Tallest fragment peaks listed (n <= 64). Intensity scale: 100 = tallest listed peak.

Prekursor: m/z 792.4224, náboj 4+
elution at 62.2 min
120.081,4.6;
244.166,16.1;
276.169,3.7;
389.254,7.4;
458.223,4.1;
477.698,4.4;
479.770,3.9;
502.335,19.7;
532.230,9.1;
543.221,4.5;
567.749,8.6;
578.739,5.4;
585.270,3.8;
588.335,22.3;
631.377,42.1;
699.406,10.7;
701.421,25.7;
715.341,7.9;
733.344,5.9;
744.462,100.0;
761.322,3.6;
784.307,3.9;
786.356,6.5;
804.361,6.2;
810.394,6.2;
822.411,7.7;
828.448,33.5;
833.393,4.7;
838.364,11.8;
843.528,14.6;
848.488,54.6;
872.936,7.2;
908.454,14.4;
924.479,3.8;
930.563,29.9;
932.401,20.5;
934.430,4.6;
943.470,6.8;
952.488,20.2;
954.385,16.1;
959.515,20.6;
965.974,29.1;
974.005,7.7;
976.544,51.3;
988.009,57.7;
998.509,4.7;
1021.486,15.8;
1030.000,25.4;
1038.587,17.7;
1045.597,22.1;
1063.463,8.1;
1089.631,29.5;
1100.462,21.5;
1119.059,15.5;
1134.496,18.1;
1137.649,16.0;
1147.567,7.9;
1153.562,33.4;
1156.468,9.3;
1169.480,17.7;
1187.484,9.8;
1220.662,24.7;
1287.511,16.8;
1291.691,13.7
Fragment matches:
  276.169 y2
  389.254 y3
  502.335 y4
  631.377 y5
  744.462 y6
  843.528 y7
  930.563 y8
  1045.597 y9
  458.223 b4
  699.406 b6
  828.448 b7
  1038.587 b9
  1137.649 b10
  952.488 b18++
  988.009 b19++
  1119.059 b21++
  908.454 y17-H2O++
  943.470 b18-H2O++
  1153.562 b22-H2O++
  120.081 imm F
Peptide: DTLQKLEPIVPVHSSDSGAFDSVLELLTR 99%
Modified residues: none
Calculated monoisotopic mass: 3165.6558 Da
Precursor error: +1.5 ppm
Cleavages seen: 15 of 28
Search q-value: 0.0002
Measured neutral mass: 3165.660 Da
Order not shown by the fragments: D1-Q4, K5-L6, P8-I9, P11-G18, T28-R29

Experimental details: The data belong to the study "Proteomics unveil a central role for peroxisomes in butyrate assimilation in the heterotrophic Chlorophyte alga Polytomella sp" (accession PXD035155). This one is from Polytomella sp. SAG 198.80. Sample conditions: strain: SAG 198.80; material: cells; medium: HBP medium with butyrate (1 gC/L); time: exponential growth phase. Digest: trypsin. Mass spectrometer used: Q Exactive HF.